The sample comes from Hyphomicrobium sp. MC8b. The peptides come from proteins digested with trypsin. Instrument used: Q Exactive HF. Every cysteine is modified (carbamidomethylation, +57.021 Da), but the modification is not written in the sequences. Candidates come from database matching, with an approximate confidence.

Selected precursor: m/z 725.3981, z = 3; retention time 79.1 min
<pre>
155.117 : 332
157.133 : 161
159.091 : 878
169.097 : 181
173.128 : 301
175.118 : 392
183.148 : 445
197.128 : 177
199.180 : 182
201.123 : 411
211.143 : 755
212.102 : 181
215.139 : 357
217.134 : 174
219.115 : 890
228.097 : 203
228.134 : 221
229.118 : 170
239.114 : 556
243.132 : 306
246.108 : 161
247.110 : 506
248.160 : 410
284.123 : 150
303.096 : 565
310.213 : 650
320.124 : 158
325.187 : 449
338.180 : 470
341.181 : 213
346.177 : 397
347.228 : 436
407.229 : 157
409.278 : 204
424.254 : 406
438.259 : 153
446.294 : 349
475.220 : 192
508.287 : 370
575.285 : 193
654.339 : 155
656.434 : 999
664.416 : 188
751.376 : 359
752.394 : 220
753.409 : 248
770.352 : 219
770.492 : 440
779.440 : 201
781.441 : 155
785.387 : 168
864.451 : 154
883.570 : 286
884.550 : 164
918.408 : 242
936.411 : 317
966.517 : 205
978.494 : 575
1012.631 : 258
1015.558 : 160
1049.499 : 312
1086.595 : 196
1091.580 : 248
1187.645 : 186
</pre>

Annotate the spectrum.
248.160 (y2) | 347.228 (y3) | 446.294 (y4) | 656.434 (y6) | 883.570 (y8) | 247.110 (b2) | 346.177 (b3) | 475.220 (b4) | 936.411 (b8) | 1049.499 (b9) | 215.139 (y4-NH3++) | 654.339 (b6-CH4SO) | 785.387 (b7-CH4SO) | 918.408 (b8-H2O) | 751.376 (b13-NH3++) | 219.115 (a2) | 310.213 (internal PLV) | 325.187 (internal INP) | 409.278 (internal PLVV) | 424.254 (internal NPLV)

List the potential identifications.
M(ox)VVEKDMSLLEINPLVVTK
Confidence: high

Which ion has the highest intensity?
The ion observed at m/z 656.434 is y6. It represents the last 6 residues (PLVVTK), charge 1+.